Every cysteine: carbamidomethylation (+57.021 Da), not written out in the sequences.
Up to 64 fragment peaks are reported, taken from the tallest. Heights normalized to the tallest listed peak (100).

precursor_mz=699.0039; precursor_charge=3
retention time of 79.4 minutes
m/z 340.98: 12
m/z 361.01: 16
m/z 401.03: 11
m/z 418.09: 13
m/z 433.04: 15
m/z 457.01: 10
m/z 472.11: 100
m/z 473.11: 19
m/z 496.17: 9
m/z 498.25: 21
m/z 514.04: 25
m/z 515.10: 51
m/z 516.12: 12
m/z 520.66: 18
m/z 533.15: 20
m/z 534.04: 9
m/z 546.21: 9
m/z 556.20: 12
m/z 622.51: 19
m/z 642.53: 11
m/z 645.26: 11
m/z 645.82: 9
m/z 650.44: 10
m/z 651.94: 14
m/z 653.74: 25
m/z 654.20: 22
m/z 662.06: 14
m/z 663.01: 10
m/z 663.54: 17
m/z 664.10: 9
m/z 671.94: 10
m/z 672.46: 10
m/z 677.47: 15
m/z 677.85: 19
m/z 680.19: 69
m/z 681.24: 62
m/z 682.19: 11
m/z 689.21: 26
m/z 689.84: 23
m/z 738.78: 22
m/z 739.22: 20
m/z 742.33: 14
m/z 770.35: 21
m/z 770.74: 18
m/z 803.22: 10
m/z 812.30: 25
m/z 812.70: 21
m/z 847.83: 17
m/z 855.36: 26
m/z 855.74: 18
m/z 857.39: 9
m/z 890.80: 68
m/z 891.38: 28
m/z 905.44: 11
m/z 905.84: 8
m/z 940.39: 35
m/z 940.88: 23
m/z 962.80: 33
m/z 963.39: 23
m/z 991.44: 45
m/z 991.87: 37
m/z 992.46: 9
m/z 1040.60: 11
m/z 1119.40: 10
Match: IGDDAM(+15.99)AVLQAHDWPGNIR
Reliability: almost certain, 99%
PTMs: oxidation on M6
Chemical formula: C90H139N27O29S
Error: -2.6 ppm
Explained intensity: 28%
Stretches of unproven order: A7-V8, L9-H12, P15-R19
Ion assignments:
ion	m/z
b_4	401.03
b_5	472.11
b_5 13C	473.11
y_5	556.20
y_11++	653.74
b_13++	677.47
y_13++	739.22
y_6	742.33
b_14++	770.35
y_14++	812.70
y_15++ or b_16++	847.83
y_7	857.39
y_16++	905.44
y_17++	962.80
y_18++	991.44

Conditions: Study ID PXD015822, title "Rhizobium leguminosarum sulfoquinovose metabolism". The sample comes from Rhizobium cf. leguminosarum. Sample conditions: material: whole cell lysate; treatment: sulfoquinovose. Protein cleavage by trypsin. Peptides were fragmented with CID and the spectra were recorded on LTQ Orbitrap Elite. Fragment m/z values are accurate only to about 0.5.